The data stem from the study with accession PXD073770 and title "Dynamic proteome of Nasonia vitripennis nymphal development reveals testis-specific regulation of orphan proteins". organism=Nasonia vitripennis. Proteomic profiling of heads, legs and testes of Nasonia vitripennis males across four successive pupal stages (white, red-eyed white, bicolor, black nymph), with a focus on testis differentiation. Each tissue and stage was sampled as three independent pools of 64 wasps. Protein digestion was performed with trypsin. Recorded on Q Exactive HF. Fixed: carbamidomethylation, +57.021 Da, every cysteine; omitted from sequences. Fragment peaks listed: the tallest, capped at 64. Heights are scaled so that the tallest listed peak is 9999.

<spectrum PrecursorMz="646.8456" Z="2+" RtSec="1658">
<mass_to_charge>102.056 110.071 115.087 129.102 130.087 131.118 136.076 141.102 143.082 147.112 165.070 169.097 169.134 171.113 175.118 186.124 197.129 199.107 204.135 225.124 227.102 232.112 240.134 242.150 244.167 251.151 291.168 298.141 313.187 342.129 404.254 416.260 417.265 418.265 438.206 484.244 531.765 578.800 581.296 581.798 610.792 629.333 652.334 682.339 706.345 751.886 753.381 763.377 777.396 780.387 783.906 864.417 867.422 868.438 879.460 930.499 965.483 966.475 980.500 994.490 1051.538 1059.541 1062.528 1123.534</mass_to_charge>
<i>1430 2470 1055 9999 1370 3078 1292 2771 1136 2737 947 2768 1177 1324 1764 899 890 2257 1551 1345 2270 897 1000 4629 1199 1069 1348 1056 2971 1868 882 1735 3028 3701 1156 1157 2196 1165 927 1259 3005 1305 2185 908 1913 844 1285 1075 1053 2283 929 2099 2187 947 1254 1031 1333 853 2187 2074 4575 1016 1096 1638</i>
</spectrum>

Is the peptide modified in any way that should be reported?
Nope.

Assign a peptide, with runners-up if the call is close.
LQALNAYDKEK
Reliability: confident
Other contenders: -

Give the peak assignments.
147.112 = y1, 404.254 = y3, 682.339 = y5, 753.381 = y6, 867.422 = y7, 980.500 = y8, 1051.538 = y9, 242.150 = b2, 313.187 = b3, 129.102 = y1-H2O, 130.087 = y1-NH3, 581.296 = y10-H2O++, 225.124 = b2-NH3, 102.056 = immonium E, 136.076 = immonium Y, 581.798 = y10-H2O++ M+1
Probable co-eluting peptide: APEDVQTIM(ox)SGK (2+), giving 169.097 = b2, 204.135 = y2, 291.168 = y3, 298.141 = b3, 652.334 = y6, 780.387 = y7, 879.460 = y8, 994.490 = y9, 1123.534 = y10